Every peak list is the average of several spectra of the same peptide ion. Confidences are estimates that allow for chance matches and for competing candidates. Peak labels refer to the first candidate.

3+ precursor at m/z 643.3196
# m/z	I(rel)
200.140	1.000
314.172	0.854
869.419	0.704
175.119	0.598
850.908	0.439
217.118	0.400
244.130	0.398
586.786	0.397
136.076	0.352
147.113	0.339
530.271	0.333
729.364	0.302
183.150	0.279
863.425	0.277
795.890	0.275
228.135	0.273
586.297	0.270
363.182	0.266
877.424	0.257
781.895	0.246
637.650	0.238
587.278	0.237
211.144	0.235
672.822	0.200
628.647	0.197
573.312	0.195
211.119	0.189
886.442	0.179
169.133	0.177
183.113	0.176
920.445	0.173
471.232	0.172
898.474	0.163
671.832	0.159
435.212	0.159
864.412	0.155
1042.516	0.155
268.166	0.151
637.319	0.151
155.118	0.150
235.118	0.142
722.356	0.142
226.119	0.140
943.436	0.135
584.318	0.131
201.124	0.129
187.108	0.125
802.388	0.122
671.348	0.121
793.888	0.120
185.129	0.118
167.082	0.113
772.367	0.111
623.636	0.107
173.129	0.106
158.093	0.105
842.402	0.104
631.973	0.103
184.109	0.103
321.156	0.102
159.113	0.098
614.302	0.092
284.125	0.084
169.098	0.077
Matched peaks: [(175.119, "y1"), (586.297, "y4"), (772.367, "y6"), (869.419, "y7"), (435.212, "y7(2+)"), (672.822, "y11(2+)"), (729.364, "y12(2+)"), (793.888, "y13(2+)"), (850.908, "y14(2+)"), (471.232, "b4"), (584.318, "b5"), (671.348, "b6"), (802.388, "b7"), (530.271, "b9(2+)"), (671.832, "b12(2+)"), (722.356, "b13(2+)"), (795.890, "b14(2+)"), (877.424, "b15(2+)"), (158.093, "y1-NH3"), (321.156, "y2-NH3"), (842.402, "y14-NH3(2+)"), (920.445, "y15-NH3(2+)"), (211.119, "b2-NH3"), (1042.516, "b9-NH3"), (637.319, "parent-H2O(3+)"), (637.650, "parent-NH3(3+)"), (173.129, "int. LS-CO"), (183.113, "int. LS-H2O"), (201.124, "int. LS"), (284.125, "int. PGE"), (136.076, "immonium Y")]
What it could be:
- ARNELSMTRPGETFYR (confidence 0.99)
Formula: C82H130N26O26S; Explained intensity: 46%; Bonds covered: 12 of 15; Source protein: Cell division protein FtsB (ftsB, P0A6S5); Location: 71-86; Species: Escherichia coli

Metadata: The sample analysed here came from Escherichia coli. Fragment ions were generated by HCD.